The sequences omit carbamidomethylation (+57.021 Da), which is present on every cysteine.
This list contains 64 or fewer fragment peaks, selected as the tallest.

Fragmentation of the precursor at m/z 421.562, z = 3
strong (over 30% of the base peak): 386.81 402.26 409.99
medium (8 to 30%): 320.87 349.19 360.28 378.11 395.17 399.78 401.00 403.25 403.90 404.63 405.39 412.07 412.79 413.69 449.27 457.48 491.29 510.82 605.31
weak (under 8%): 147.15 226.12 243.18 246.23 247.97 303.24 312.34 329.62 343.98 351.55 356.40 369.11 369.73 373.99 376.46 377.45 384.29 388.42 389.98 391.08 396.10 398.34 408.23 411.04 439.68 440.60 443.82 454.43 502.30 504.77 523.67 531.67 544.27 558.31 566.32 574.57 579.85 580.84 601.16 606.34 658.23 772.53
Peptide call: NKLTSNNAATTK (prob. 99%)
Elemental formula: C51H91N17O20
Explained intensity: 44%
Cleavages seen: 7 of 11
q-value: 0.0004
Measured neutral mass: 1261.664 Da
Residues whose order the peaks leave open: N1-K2, L3-T4
Fragment assignments:
147.15 y1+
349.19 y3+
491.29 y5+
605.31 y6+
303.24 y6++
360.28 y7++
403.90 y8++
510.82 y10++
243.18 b2+
544.27 b5+
658.23 b6+
772.53 b7+
386.81 b7++
402.26 y4-H2O+
320.87 b6-H2O++
413.69 b8-NH3++ or b8-H2O++
457.48 b4+ or b9++
403.25 y4-H2O+ iso1
606.34 y6+ iso1

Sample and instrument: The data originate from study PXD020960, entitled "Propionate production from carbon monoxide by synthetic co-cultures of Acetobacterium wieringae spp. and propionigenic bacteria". Species listed for the study: Acetobacterium wieringae and Anaerotignum neopropionicum DSM 3847. Conditions of this sample: strain: Acetobacterium wieringae strain JM + Anaerotignum neopropionicum DSM 3847; material: cell pellet; treatment: carbon monoxide with 20 mM acetate; medium: basal medium with 1 mM formate, 0.1 g/L yeast extract, 20 mM acetate, CO/N2/CO2 (50:30:20) headspace; time: day 4; extract: SDS lysate, in-gel trypsin digest; fraction: gel slice 2. The peptides come from proteins digested with trypsin. Fragmentation by CID; spectra measured on LTQ Orbitrap. Low-resolution MS/MS; allow 0.5 m/z on fragment masses.